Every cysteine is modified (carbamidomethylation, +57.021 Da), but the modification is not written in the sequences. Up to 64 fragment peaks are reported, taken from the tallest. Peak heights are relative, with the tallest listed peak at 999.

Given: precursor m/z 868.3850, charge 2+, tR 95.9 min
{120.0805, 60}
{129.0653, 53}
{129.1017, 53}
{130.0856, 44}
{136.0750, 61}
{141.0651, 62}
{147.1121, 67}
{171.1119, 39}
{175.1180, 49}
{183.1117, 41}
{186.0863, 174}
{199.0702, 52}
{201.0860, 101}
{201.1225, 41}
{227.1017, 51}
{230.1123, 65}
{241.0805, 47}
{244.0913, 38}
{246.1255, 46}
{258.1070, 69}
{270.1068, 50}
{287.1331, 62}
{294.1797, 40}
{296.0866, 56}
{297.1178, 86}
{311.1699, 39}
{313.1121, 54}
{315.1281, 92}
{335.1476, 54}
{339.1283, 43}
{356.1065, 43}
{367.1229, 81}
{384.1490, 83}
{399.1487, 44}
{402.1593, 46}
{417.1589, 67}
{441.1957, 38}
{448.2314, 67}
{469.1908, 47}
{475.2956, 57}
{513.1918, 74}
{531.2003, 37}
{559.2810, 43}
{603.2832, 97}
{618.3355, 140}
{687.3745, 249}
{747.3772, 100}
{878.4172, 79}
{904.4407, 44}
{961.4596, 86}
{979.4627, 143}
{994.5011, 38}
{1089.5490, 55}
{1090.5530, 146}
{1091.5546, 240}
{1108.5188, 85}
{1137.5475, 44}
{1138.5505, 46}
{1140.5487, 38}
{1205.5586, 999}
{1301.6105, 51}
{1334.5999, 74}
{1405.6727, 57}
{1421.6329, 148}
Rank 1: GGAESEPETMEGLLCR (99%)
Elemental formula: C69H114N20O28S2
Explained intensity: 56%
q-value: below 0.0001
Neutral mass: 1734.755 Da
Labelled peaks: y1 +R 175.1180, y2 +C 335.1476, y3 +L 448.2314, y5 +GL 618.3355, y6 +E 747.3772, y7 +M 878.4172, y8 +T 979.4627, y10 +PE 1205.5586, y10(2+) 603.2832, y11 +E 1334.5999, y12 +S 1421.6329, b3 +GGA 186.0863, b4 +E 315.1281, b5 +S 402.1593, b6 +E 531.2003, y8-H2O 961.4596, b4-H2O 297.1178, b5-H2O 384.1490, b6-H2O 513.1918, a4 287.1331, internal GA 129.0653, internal GL 171.1119, internal AE 201.0860, internal EP 227.1017, internal GAE 258.1070, internal AESE 417.1589

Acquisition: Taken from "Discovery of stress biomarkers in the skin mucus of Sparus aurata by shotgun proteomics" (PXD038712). Source organism: Sparus aurata. Sample conditions: material: skin mucus; treatment: repeated net-handling. Digestion: trypsin. Instrument: Q Exactive.